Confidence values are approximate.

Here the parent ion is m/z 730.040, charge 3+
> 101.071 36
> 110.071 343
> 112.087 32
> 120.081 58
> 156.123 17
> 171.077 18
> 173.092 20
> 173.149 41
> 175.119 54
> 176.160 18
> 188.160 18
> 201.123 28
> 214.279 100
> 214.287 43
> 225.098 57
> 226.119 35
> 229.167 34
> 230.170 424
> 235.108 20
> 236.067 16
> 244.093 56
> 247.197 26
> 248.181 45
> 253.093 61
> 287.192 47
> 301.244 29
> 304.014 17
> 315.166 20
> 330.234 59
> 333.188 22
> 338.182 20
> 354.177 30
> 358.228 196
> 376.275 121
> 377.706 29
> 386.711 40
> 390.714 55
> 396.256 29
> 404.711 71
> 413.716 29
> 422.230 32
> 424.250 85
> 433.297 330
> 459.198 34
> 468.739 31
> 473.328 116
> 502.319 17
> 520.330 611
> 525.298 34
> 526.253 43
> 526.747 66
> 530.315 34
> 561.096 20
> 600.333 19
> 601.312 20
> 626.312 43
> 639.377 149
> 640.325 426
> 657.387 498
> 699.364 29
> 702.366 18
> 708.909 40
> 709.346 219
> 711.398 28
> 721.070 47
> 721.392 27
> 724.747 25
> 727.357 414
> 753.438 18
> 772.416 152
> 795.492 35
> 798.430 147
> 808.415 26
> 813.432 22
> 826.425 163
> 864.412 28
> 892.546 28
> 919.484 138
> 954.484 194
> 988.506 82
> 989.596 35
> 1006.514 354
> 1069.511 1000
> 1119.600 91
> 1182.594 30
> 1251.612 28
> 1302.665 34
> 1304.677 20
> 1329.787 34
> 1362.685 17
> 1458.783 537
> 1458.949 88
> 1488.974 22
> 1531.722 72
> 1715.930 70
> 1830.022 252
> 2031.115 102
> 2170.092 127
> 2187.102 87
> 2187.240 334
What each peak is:
376.275 y1+
433.297 y2+
520.330 y3+
657.387 y4+
772.416 y5+
386.711 y5++
919.484 y6+
1006.514 y7+
1119.600 y8+
1362.685 y10+
287.192 b1+
424.250 b2+
525.298 b3+
640.325 b4+
727.357 b5+
826.425 b6+
413.716 b6++
954.484 b7+
1069.511 b8+
1182.594 b9+
1531.722 b12+
502.319 y3-H2O+
639.377 y4-H2O+
377.706 y5-H2O++
988.506 y7-H2O+
709.346 b5-H2O+
808.415 b6-H2O+
404.711 b6-H2O++
468.739 b7-H2O++
526.253 b8-H2O++
526.747 b8-NH3++
1251.612 b10-H2O+
626.312 b10-H2O++
396.256 a2+
699.364 a5+
798.430 a6+
201.123 internal IS
225.098 internal HS
235.108 internal SF
244.093 internal QD
253.093 internal DH
315.166 internal SVQ
101.071 Imm-Q
110.071 Imm-H
120.081 Imm-F
230.170 whole tag
Best candidate: [TMT6plex]-GHTDSVQDISFDHSGK[TMT6plex] (confident, 99%)
PTMs: a TMT 6/10/11-plex tag on the N-terminus and a TMT 6/10/11-plex tag on K16 | Calculated mass: 2187.0962 Da | Protein: Platelet-activating factor acetylhydrolase IB subunit beta (PAFAH1B1, P43034) | Observed mass: 2187.098 Da | Residues the ladder does not order: none

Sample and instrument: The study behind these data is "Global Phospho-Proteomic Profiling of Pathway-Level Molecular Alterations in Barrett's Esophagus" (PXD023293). Sample from Homo sapiens. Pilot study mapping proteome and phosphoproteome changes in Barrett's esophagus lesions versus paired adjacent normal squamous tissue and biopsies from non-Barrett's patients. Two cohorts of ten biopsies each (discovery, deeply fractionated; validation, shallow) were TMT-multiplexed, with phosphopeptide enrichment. The protein sample was treated with trypsin for digestion. Spectra from Q Exactive HF-X. Peaks come from MaxQuant's processed lists, in which most multiply charged fragments are given as 1+.